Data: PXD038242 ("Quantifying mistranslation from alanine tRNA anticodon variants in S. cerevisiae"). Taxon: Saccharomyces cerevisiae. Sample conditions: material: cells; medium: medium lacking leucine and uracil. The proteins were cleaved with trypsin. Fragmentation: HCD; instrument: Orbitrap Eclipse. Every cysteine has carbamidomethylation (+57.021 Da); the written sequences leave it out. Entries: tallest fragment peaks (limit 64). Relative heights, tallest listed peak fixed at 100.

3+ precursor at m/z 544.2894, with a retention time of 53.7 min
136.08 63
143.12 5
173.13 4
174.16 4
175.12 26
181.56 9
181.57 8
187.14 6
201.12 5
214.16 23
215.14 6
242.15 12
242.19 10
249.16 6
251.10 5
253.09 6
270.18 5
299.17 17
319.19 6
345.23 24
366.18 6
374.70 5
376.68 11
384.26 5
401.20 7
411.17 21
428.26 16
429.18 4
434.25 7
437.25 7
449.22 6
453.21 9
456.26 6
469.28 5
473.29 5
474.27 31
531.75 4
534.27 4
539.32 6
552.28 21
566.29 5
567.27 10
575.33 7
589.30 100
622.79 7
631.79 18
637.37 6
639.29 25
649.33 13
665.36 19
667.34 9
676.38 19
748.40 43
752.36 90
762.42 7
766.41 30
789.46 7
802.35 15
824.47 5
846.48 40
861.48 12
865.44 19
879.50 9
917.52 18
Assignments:
m/z 136.08: Imm-Y
m/z 143.12: Imm-K(ac)
m/z 173.13: internal SL-CO
m/z 175.12: y1
m/z 187.14: internal IT-CO
m/z 201.12: internal SL
m/z 215.14: internal IT
m/z 253.09: internal HD
m/z 345.23: y2
m/z 366.18: internal LHD
m/z 374.70: b7-H2O^2
m/z 376.68: y5^2
m/z 437.25: b4
m/z 453.21: internal SLHD
m/z 456.26: y3-H2O
m/z 474.27: y3
m/z 534.27: b5-H2O
m/z 552.28: b5
m/z 589.30: y4
m/z 637.37: a6
m/z 665.36: b6
m/z 748.40: b7-H2O
m/z 752.36: y5
m/z 766.41: b7
m/z 861.48: b8-H2O
m/z 865.44: y6
m/z 879.50: b8
Peptide call: VSLHDITLYDEK[+42.0106]R
Probability correct: 99%
PTMs: acetylation on K12
Chemical formula: C72H115N19O24
Error: +6.2 ppm
Intensity explained: 59%
Cleavages seen: 9 of 12
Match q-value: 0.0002
Protein's organism: Saccharomyces cerevisiae
Measured neutral mass: 1629.846 Da
Order not fixed by the main ion series: V1-H4